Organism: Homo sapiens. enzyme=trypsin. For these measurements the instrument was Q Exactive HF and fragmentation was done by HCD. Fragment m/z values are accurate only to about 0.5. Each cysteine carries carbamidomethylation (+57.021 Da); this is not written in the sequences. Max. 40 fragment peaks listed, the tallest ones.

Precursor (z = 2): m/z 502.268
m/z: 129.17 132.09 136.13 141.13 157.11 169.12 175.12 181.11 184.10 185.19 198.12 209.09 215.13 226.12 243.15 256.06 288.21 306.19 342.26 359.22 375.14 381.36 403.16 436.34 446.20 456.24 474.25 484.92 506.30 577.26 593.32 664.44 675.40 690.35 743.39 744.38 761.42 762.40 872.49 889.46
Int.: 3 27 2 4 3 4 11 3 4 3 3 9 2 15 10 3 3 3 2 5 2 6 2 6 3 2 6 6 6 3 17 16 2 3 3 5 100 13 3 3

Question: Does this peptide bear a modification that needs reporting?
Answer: None to report.

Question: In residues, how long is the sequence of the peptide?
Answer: 9 residues in total.

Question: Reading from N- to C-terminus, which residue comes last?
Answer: The residue is arginine (R).

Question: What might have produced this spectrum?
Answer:
- NQPASFAIR [99%]

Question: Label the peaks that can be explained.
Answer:
157.11: y1-H2O+
175.12: y1+
215.13: a2+
226.12: b2-NH3+
243.15: b2+
288.21: y2+
342.26: y3-NH3+
359.22: y3+
381.36: y7++
506.30: y4+
593.32: y5+
664.44: y6+
743.39: y7-H2O+
744.38: y7-NH3+
761.42: y7+
762.40: y7+ isotope
872.49: y8-NH3+
889.46: y8+